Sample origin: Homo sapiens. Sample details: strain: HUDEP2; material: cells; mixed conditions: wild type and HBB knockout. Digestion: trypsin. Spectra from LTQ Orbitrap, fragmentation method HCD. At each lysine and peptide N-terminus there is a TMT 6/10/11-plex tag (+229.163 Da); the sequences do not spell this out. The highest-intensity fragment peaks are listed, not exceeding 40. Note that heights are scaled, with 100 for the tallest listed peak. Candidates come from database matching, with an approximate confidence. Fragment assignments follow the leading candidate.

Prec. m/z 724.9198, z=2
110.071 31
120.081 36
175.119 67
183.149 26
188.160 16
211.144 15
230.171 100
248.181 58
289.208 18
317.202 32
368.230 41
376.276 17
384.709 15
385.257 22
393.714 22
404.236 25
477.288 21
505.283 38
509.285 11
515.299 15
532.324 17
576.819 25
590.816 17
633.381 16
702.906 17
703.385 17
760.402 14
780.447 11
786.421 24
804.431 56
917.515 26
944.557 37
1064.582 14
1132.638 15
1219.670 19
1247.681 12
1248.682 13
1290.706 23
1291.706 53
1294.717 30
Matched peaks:
mz,ion
175.119,y1+
385.257,y3+
532.324,y4+
944.557,y8+
1132.638,y10+
317.202,b1+
404.236,b2+
505.283,b3+
703.385,b5+
804.431,b6+
917.515,b7+
1064.582,b8+
368.230,y3-NH3+
515.299,y4-NH3+
786.421,b6-H2O+
289.208,a1+
477.288,a3+
183.149,internal-PI-CO
211.144,internal-PI
120.081,imm F
230.171,cleaved tag
Leading candidate: SSTPTTIFPIR - 99%
Calculated mass: 1447.8238 Da; Precursor mass error: +0.9 ppm; Intensity explained: 61%; Backbone bonds with an ion: 8 of 10; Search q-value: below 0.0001; Protein's organism: Homo sapiens; Neutral mass: 1447.825 Da; Order not fixed by the main ion series: P4-T5, P9-I10